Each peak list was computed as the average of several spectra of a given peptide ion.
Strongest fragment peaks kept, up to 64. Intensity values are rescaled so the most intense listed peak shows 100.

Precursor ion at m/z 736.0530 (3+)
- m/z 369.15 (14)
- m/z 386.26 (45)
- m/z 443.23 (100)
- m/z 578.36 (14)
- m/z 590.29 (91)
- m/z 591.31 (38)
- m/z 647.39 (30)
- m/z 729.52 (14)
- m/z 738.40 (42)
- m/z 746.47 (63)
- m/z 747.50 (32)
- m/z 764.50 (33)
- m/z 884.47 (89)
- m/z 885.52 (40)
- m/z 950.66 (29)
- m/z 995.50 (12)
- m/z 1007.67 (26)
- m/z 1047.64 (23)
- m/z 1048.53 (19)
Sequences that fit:
- ILHTISVPGEFQFFFGPGGR: 90%
Bonds covered: 7 of 19 | Organism: Zea mays
Fragment ions:
369.15,y4-NH3 or y7++
386.26,y4
443.23,y5
578.36,b5
590.29,y6
591.31,y6 M+1
647.39,b6-H2O
746.47,b7-H2O
747.50,b7-H2O M+1
764.50,b7
884.47,y8
885.52,y8 M+1
950.66,b17-H2O++
995.50,y9-NH3
1007.67,b19-H2O++
1047.64,b10
1048.53,b10 M+1

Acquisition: Species of origin: Zea mays. How were the ions fragmented? By HCD. Fragment m/z values are accurate only to about 0.5.